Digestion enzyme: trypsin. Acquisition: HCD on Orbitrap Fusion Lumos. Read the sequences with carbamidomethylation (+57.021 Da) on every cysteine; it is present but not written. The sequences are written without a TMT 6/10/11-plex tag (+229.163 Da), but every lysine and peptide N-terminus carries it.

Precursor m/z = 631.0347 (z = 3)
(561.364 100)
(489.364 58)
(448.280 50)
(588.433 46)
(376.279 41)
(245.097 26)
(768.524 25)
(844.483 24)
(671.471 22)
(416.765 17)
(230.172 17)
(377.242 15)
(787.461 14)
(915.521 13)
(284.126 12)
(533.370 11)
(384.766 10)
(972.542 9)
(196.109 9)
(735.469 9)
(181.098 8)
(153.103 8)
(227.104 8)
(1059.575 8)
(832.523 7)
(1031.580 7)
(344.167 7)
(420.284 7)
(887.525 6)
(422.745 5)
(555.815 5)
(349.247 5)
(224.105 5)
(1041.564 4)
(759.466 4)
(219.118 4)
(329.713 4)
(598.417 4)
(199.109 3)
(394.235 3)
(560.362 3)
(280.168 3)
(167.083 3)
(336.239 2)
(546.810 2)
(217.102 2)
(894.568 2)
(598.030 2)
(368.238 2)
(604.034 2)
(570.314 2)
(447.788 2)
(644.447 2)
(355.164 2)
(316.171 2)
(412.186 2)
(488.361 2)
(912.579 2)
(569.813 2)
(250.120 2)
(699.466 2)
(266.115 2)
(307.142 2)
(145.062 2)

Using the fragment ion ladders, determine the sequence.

Precursor m/z = 631.0347, charge = 3+, neutral mass = 1890.082 Da.

From the C-terminus, the y series, with water plus one proton (19.018) as its origin:
y1 376.279: +357.261 = K(+229.16)
y2 489.364: +113.085 = L/I
y3 588.433: +99.069 = V
y4 735.469: +147.036 = M(+15.99)
y5 832.523: +97.054 = P
MH+ - last y ion: 1058.57 = unidentified residues

b series, reading in from the N-terminus, initial value a proton (1.007):
b1 377.242: +376.235 = F with the terminal +229.16
b2 448.280: +71.038 = A
b3 561.364: +113.084 = L/I
b5 787.461: +226.097 = maybe E + P; order not shown
b6 844.483: +57.022 = G
b7 915.521: +71.038 = A
b8 972.542: +57.021 = G
b9 1059.575: +87.033 = S

What the steps support is FAL[226.097 Da]GAGSPM[+15.9949]VLK; they leave the rest open. I and L are not distinguished.

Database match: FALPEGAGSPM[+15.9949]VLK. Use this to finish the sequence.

- PE: calculated 226.095, observed 226.097
Calculated mass 1890.069 Da; observed 1890.082 Da.

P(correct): 0.99
Annotation: 376.279: y1+, 489.364: y2+, 588.433: y3+, 735.469: y4+, 368.238: y4++, 832.523: y5+, 416.765: y5++, 377.242: b1+, 448.280: b2+, 561.364: b3+, 787.461: b5+, 844.483: b6+, 915.521: b7+, 972.542: b8+, 1059.575: b9+, 671.471: y4-CH4SO+, 336.239: y4-CH4SO++, 768.524: y5-CH4SO+, 384.766: y5-CH4SO++, 912.579: y7-CH4SO+, 1041.564: b9-H2O+, 349.247: a1+, 420.284: a2+, 533.370: a3+, 759.466: a5+, 887.525: a7+, 1031.580: a9+, 145.062: int. GS, 199.109: int. PE-CO, 217.102: int. PM[+15.9949]-CO, 227.104: int. PE, 245.097: int. PM[+15.9949], 266.115: int. PEG-H2O, 284.126: int. PEG, 344.167: int. PM[+15.9949]V, 355.164: int. PEGA, 412.186: int. PEGAG, 230.172: intact tag